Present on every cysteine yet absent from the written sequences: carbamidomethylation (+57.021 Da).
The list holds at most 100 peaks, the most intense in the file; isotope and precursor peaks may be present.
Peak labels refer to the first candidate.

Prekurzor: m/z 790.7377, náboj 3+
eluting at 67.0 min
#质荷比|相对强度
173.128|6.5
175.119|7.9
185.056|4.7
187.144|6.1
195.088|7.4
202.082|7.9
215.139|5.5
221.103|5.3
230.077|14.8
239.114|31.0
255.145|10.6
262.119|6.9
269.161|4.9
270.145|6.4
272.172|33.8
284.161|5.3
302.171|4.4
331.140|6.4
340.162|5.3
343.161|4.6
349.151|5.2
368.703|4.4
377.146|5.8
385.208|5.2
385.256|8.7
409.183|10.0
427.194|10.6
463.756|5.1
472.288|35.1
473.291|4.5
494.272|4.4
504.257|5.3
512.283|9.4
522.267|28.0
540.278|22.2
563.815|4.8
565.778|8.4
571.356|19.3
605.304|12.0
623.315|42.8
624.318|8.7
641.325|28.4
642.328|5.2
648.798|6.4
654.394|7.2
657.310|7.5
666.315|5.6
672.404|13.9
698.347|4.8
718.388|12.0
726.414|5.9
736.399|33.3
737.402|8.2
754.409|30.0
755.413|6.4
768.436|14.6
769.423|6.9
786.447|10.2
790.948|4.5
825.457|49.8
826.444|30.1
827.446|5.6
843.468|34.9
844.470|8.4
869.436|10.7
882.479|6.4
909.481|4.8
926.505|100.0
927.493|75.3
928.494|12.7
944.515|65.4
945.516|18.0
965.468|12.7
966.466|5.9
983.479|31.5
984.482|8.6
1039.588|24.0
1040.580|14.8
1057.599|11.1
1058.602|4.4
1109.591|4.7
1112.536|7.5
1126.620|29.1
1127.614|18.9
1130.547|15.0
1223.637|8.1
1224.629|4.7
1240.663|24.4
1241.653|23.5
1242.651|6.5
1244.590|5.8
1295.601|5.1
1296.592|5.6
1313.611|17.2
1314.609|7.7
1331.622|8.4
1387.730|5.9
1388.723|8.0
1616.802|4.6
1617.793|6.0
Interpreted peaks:
y1: 175.119
int. IT-CO: 187.144
int. NS: 202.082
int. IT: 215.139
b2-H2O: 221.103
b2: 239.114
y2-NH3: 255.145
int. NF: 262.119
y2: 272.172
int. TSI-H2O: 284.161
int. TSI: 302.171
int. FNS-H2O: 331.140
b3: 340.162
int. FNS: 349.151
b7-H2O^2+: 368.703
y3: 385.256
b4-H2O: 409.183
b4: 427.194
y9-H2O^2+: 463.756
y4: 472.288
y4 isotope: 473.291
a5: 512.283
b5-H2O: 522.267
b5: 540.278
y11-H2O^2+: 563.815
y5: 571.356
b6-H2O: 623.315
b6-H2O isotope: 624.318
b6: 641.325
b6 isotope: 642.328
b12-NH3^2+: 648.798
y6-H2O: 654.394
b12^2+: 657.310
y6: 672.404
a7: 726.414
b7-H2O: 736.399
b7-H2O isotope: 737.402
b7: 754.409
b7 isotope: 755.413
y7-H2O: 768.436
y7-NH3: 769.423
y7: 786.447
y8-H2O: 825.457
y8-NH3: 826.444
y8-NH3 isotope: 827.446
y8: 843.468
y8 isotope: 844.470
y9-H2O: 926.505
y9-NH3: 927.493
y9-NH3 isotope: 928.494
y9: 944.515
y9 isotope: 945.516
b9: 965.468
b9 isotope: 966.466
y10-H2O: 1039.588
y10: 1057.599
y10 isotope: 1058.602
b10: 1112.536
y11-H2O: 1126.620
y11-H2O isotope: 1127.614
y12-H2O: 1240.663
b12-H2O: 1295.601
b12-NH3: 1296.592
b12: 1313.611
b12 isotope: 1314.609
y13-H2O: 1387.730
y13-NH3: 1388.723
y15: 1616.802
y15 isotope: 1617.793
Peptide call: HTTSITIN[-17.0265]NFNSITGNTVSLPR
Estimated probability: 50%
Lower-ranked matches: HTTSITINN[-17.0265]FNSITGNTVSLPR 20%; none of these 30%

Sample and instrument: The sample originates from Saccharomyces cerevisiae. Peptides were generated by digestion with trypsin. Acquisition instrument: Orbitrap Fusion Lumos.